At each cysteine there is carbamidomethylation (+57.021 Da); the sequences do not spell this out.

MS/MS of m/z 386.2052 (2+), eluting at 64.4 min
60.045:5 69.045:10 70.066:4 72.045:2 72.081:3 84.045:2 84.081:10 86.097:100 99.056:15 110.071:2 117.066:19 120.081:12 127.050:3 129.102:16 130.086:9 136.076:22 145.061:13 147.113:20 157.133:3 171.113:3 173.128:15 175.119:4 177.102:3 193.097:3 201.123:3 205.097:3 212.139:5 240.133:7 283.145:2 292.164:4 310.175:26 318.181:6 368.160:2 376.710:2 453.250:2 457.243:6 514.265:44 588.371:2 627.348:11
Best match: GSLGFYK, secure
Modified residues: none
Molecular formula: C37H54N8O10
Calculated monoisotopic mass: 770.3963 Da
Share of listed intensity explained: 86%
Cleavages seen: 5 of 6
Species: Mus musculus
Order taken from the database: G1-S2
Fragment matches: immonium S at 60.045, immonium K-NH3 at 84.081, immonium L/I at 86.097, a2 at 117.066, immonium F at 120.081, b2-H2O at 127.050, y1-H2O at 129.102, y1-NH3 at 130.086, immonium Y at 136.076, b2 at 145.061, y1 at 147.113, int(LG) at 171.113, int(SL-CO) at 173.128, int(GF-CO) at 177.102, int(SL) at 201.123, int(GF) at 205.097, b3-H2O at 240.133, y2-H2O at 292.164, y2 at 310.175, int(LGF) at 318.181, int(GFY) at 368.160, y3 at 457.243, y4 at 514.265, y5 at 627.348

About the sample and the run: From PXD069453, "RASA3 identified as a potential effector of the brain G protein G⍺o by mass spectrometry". Species sampled: Mus musculus. Recorded for this sample: material: whole brain lysate immunoprecipitate; treatment: control IgG IP; extract: gel plug in-gel tryptic digest. The proteins had been digested by trypsin. Mass spectrometer: Q Exactive Plus.